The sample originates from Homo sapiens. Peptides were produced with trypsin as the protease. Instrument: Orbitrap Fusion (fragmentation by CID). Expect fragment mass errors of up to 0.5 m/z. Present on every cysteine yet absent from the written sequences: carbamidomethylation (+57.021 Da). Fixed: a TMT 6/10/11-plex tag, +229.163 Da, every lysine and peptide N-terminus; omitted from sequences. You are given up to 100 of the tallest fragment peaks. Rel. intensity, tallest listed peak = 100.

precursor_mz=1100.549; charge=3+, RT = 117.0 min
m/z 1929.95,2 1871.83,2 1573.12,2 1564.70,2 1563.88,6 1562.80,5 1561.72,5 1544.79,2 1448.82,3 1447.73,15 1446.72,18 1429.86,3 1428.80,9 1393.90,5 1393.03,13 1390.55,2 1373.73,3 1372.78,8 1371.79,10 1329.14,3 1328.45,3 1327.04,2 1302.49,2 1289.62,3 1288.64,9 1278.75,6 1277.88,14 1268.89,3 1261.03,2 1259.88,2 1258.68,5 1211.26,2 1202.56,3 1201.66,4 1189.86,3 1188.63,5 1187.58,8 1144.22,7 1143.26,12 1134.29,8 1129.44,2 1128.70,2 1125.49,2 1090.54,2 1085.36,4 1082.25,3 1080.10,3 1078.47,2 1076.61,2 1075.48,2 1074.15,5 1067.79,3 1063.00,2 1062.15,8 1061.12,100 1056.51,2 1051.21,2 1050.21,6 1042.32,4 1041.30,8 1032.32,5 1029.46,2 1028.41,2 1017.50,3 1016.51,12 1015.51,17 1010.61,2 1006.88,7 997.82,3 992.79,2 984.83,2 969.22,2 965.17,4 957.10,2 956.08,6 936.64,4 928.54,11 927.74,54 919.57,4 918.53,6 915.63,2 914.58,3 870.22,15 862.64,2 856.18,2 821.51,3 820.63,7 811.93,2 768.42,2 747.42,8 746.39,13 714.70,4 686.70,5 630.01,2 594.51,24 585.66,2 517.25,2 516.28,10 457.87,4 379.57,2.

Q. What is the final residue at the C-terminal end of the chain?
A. The residue is arginine (R).

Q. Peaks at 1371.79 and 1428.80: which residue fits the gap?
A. The spacing comes out at 57.01. That corresponds to glycine (G), residue mass 57.02.

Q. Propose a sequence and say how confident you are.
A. RTLNAEGTDALGPNVDGTSVSPGDTEPMIR (confidence 0.99)

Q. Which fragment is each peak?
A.
- 457.87: b6 2+
- 516.28: y4
- 517.25: y4 isotope
- 594.51: b9 2+
- 630.01: b10 2+
- 746.39: y6
- 747.42: y6 isotope
- 820.63: b14 2+
- 870.22: b15 2+
- 914.58: b6
- 915.63: b6 isotope
- 927.74: b16 2+
- 936.64: y18 2+
- 965.17: y19 2+
- 1015.51: y9
- 1016.51: y9 isotope
- 1041.30: b19-H2O 2+
- 1050.21: b19 2+
- 1143.26: b21 2+
- 1187.58: b9
- 1188.63: b9 isotope
- 1201.66: y11
- 1202.56: y11 isotope
- 1258.68: b10
- 1259.88: b10 isotope
- 1277.88: b24 2+
- 1288.64: y12
- 1289.62: y12 isotope
- 1371.79: b11
- 1372.78: b11 isotope
- 1393.03: b26 2+
- 1428.80: b12
- 1429.86: b12 isotope
- 1446.72: y14
- 1447.73: y14 isotope
- 1561.72: y15
- 1562.80: y15 isotope
- 1871.83: y18

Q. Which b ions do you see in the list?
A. b6, b9, b10, b11, b12, b14, b15, b16, b19, b21, b24 and b26.